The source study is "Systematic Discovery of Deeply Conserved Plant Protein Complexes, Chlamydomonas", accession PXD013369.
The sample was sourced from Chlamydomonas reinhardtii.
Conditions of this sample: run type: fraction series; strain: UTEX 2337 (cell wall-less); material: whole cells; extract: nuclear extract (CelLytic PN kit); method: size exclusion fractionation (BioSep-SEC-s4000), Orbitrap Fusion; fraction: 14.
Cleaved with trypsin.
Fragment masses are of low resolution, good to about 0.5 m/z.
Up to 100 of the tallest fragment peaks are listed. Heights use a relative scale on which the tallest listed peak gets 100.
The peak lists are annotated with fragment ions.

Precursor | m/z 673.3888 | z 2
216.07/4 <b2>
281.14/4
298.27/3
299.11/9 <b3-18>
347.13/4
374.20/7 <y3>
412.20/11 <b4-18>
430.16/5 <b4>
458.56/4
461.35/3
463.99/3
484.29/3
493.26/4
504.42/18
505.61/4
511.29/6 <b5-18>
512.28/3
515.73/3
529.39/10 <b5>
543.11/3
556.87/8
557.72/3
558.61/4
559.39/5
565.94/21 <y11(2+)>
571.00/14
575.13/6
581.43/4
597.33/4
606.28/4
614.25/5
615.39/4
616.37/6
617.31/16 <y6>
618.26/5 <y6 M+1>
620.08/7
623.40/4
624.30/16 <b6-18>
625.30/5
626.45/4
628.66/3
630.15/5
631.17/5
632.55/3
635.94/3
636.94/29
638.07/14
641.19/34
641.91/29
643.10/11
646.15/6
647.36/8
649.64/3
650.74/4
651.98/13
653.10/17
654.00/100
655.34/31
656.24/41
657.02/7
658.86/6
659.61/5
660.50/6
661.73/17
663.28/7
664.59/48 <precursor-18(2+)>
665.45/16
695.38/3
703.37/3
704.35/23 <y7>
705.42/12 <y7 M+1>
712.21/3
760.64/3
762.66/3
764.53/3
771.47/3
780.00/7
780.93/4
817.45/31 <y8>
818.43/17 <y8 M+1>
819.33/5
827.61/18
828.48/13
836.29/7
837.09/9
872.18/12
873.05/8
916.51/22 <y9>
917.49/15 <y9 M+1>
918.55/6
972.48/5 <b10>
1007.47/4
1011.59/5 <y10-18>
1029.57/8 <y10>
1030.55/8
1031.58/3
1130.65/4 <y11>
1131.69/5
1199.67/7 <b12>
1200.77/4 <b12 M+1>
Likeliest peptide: NTTLVISGADKVK [99%]
Modifications: none
Formula: C58H104N16O20
Calculated monoisotopic mass: 1344.7613 Da
Explained intensity: 31%
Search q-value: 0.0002
Source protein: Large ribosomal subunit protein uL6 alpha-beta domain-containing protein (CHLRE_09g415950v5, A8J503)
Order not shown by the fragments: N1-T2, G8-D10, K11-V12